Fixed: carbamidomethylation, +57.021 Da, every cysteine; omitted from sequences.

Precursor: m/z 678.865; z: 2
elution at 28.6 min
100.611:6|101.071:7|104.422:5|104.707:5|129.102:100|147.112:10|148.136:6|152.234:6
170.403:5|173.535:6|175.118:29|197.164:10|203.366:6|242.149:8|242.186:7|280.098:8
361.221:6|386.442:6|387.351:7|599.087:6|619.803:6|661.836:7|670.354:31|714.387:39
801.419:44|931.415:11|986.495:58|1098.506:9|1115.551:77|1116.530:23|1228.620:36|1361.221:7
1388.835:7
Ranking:
  KLEGQSPQQVSR, 99%
Mods: none
Calculated mass: 1355.7157 Da
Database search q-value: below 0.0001
Protein: Tax1-binding protein 1 homolog (Tax1bp1, Q3UKC1)
Residues: 627-638
Taxon: Mus musculus
Observed mass: 1355.715 Da
Order not shown by the fragments: G4-Q5, P7-Q9, V10-S11
Assignments: y1 at 175.12, y3 at 361.22, y6 at 714.39, y7 at 801.42, y9 at 986.50, y10 at 1115.55, y11 at 1228.62, b2 at 242.19, y10-NH3 at 1098.51, precursor-NH3^2+ at 670.35, imm(Q) at 101.07

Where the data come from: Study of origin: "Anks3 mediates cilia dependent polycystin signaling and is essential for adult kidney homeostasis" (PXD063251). The specimen is from Mus musculus. Sample conditions: strain: Pkd1 flox/flox; Pax8rtTA; TetOCre; material: primary kidney cell culture; extract: anti-Anks3 immunoprecipitate, 75 kDa gel band. The digest was prepared with trypsin. The spectra were recorded on Q Exactive Plus.